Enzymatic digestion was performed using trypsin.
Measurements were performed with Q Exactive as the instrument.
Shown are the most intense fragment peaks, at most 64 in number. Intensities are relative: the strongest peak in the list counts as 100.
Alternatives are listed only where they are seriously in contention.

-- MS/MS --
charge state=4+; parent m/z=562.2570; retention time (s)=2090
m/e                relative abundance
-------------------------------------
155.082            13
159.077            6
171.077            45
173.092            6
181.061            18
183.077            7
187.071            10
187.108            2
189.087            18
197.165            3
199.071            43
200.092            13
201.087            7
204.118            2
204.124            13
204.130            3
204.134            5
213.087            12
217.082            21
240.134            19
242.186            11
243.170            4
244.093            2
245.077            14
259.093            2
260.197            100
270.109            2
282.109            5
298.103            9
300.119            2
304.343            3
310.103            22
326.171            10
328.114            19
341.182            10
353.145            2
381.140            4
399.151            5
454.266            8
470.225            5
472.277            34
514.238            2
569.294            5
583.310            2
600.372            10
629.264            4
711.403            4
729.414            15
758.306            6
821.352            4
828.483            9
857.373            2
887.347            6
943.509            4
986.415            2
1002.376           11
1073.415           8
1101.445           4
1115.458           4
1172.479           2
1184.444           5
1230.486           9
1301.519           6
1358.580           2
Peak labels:
* 260.197 = y2
* 472.277 = y4
* 600.372 = y5
* 729.414 = y6
* 828.483 = y7
* 943.509 = y8
* 217.082 = b2
* 242.186 = y2-H2O
* 243.170 = y2-NH3
* 454.266 = y4-H2O
* 711.403 = y6-H2O
* 199.071 = b2-H2O
* 328.114 = b3-H2O
* 399.151 = b4-H2O
* 189.087 = a2
* 159.077 = internal AD-CO
* 173.092 = internal EA-CO
* 183.077 = internal EA-H2O
* 187.071 = internal AD
* 201.087 = internal EA
* 213.087 = internal PD
* 244.093 = internal EN
* 245.077 = internal DE
* 259.093 = internal EE
* 326.171 = internal PDL
* 341.182 = internal KPD
* 470.225 = internal EKPD
* 514.238 = internal ENRN
Proposed peptide: ESEADEENRNEDVEKPDLK
Assignment confidence: probable
Next best: none found
Mods: none | Calculated mass: 2244.9982 Da | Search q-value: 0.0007